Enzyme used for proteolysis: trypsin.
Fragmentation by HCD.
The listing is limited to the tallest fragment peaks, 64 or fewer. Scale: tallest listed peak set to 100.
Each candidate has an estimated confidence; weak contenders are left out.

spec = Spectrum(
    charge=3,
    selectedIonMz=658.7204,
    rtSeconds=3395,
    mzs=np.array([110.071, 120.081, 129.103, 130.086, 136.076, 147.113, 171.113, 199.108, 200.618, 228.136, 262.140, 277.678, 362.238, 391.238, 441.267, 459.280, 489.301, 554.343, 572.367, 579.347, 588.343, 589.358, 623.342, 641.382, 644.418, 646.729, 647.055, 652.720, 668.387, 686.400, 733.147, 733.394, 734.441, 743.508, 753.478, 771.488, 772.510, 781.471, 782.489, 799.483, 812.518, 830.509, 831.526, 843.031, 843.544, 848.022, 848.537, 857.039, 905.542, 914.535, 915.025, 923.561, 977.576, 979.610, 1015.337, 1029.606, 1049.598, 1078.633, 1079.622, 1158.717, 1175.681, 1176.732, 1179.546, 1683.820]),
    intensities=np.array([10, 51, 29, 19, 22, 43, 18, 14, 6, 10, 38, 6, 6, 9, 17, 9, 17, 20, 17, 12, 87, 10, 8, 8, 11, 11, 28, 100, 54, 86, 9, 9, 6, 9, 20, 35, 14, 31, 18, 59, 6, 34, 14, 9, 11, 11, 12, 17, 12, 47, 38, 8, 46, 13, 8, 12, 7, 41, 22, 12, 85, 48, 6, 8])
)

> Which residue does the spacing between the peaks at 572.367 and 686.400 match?
The gap amounts to 114.033; the matching residue is asparagine (N) at residue mass 114.043.

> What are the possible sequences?
  (ac)-RFILNLPTFSVRIIDK: high

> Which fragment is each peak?
- 120.081: immonium F
- 129.103: y1-H2O
- 130.086: y1-NH3
- 147.113: y1
- 171.113: int(PT-CO)
- 199.108: int(PT)
- 228.136: int(LN)
- 262.140: y2
- 277.678: b4-H2O²⁺
- 391.238: b6-H2O²⁺
- 441.267: b3-H2O
- 459.280: b3
- 489.301: y8²⁺
- 554.343: b4-H2O
- 572.367: b4
- 579.347: y10-H2O²⁺
- 588.343: y10²⁺
- 644.418: y5
- 652.720: prec-H2O³⁺
- 668.387: b5-H2O
- 686.400: b5
- 771.488: a6
- 781.471: b6-H2O
- 799.483: b6
- 830.509: y7
- 848.022: b14-H2O²⁺
- 914.535: b15²⁺
- 977.576: y8
- 1078.633: y9
- 1175.681: y10